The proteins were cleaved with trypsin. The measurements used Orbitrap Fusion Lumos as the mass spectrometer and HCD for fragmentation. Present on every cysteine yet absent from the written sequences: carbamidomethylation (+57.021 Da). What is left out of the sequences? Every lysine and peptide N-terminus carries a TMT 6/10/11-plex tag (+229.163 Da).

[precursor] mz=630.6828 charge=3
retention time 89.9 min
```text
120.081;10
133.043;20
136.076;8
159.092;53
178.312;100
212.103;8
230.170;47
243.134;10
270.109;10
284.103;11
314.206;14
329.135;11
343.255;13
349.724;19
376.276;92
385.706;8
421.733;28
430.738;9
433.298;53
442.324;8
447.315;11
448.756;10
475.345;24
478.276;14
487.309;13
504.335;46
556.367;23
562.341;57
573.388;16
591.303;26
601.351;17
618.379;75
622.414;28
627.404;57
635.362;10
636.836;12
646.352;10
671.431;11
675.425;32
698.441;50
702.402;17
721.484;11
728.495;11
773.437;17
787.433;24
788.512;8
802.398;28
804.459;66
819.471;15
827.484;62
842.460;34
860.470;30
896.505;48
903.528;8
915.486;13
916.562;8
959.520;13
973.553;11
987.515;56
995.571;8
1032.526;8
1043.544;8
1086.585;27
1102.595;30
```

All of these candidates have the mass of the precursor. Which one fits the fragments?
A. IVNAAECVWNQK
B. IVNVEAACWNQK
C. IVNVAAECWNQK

It's A: IVNAAECVWNQK.

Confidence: confident, 99%
Fragment ions: 376.276 y1 | 618.379 y3 | 804.459 y4 | 827.484 b6 | 627.404 b4 | 987.515 b7 | 159.092 imm. W | 698.441 b5 | 230.170 tag ion | 504.335 y2 | 1086.585 b8 | 787.433 y4-NH3 | 556.367 b3 | 133.043 imm. C(cam) | 601.351 y3-NH3 | 343.255 b1 | 959.520 a7 | 487.309 y2-NH3 | 903.528 y5 | 442.324 b2
Apparently also in the isolation window: ETMPNIQQVFVK/3 at m/z 631.36, with 475.345 y2 | 591.303 b3 | 622.414 y3 | 721.484 y4 | 802.398 b5 | 915.486 b6 | 1043.544 b7